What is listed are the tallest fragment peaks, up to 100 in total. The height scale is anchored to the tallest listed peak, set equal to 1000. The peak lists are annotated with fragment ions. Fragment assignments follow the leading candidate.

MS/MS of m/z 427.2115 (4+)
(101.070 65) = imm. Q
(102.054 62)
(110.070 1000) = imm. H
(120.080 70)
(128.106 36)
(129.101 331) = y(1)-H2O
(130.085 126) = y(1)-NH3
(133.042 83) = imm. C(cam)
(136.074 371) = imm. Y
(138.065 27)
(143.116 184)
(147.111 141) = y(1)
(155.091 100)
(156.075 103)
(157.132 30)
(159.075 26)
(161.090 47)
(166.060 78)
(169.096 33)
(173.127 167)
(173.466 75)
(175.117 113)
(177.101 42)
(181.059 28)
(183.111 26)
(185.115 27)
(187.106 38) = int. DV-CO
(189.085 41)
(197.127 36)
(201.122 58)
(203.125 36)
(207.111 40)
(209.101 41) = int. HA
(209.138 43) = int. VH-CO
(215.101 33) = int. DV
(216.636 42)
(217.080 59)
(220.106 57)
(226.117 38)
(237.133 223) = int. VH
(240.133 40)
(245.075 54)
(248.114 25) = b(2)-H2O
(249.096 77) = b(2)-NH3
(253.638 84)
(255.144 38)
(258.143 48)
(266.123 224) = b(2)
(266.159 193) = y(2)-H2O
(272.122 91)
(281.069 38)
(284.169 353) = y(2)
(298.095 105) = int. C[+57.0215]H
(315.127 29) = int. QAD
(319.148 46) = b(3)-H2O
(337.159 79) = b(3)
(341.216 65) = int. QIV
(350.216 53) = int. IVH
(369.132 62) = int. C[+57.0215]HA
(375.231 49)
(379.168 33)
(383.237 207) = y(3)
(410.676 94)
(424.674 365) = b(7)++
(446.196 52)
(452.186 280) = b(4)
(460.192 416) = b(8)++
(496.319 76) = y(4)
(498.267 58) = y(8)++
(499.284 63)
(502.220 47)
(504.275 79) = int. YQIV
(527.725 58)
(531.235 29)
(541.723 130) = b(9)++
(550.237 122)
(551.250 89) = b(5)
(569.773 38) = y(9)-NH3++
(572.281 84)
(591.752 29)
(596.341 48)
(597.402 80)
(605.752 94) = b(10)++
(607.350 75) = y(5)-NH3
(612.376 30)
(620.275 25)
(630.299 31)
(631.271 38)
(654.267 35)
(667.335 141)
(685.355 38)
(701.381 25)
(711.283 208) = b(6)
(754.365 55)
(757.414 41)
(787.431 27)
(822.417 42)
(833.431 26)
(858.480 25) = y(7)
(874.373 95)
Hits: {"HQADVC[+57.0215]HAYQIVHK": "99%"}
Calculated monoisotopic mass: 1704.8155 Da
Bond coverage: 12 of 13
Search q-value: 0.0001
Precursor neutral mass: 1704.817 Da

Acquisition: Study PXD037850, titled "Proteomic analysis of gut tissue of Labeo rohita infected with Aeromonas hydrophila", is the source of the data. Biological source: Labeo rohita. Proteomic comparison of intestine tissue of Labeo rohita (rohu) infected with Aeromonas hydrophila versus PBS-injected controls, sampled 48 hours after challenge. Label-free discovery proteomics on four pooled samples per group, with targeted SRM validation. Sample details: material: intestine tissue; treatment: vehicle (PBS injection); time: 48 hours post infection. The protease used was trypsin. The peptide ions were fragmented by HCD; the mass spectrometer was Orbitrap Fusion.